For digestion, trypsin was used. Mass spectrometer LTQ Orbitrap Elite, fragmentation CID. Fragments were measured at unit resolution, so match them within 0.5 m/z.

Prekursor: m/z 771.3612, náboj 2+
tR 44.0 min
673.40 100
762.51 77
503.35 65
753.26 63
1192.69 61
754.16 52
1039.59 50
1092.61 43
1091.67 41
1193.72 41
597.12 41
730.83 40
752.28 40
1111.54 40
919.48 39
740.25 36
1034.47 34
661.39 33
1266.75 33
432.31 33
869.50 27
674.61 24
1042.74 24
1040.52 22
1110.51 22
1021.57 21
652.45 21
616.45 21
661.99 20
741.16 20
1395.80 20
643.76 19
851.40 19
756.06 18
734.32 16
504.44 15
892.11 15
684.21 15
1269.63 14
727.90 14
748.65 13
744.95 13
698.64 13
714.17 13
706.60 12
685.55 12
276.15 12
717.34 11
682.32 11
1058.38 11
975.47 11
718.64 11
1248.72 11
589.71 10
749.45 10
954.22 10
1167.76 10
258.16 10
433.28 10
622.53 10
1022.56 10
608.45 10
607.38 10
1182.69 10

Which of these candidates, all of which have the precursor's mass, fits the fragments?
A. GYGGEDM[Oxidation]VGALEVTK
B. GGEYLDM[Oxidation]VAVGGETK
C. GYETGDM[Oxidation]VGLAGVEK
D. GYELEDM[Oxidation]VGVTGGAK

GYETGDM[Oxidation]VGLAGVEK, listed as C.

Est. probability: 99%
Peak annotations: 258.16 is y2-H2O | 276.15 is y2 | 432.31 is y4 | 503.35 is y5 | 504.44 is y5 isotope | 597.12 is y12++ | 616.45 is y6 | 661.39 is y13++ | 673.40 is y7 | 752.28 is b7-H2O | 762.51 is precursor-H2O++ | 851.40 is b8-H2O | 869.50 is b8 | 919.48 is y9 | 1021.57 is b10-H2O | 1022.56 is b10-H2O isotope | 1034.47 is y10 | 1039.59 is b10 | 1040.52 is b10 isotope | 1091.67 is y11 | 1092.61 is b11-H2O | 1110.51 is b11 | 1167.76 is b12 | 1192.69 is y12 | 1193.72 is y12 isotope | 1248.72 is b13-H2O | 1266.75 is b13 | 1395.80 is b14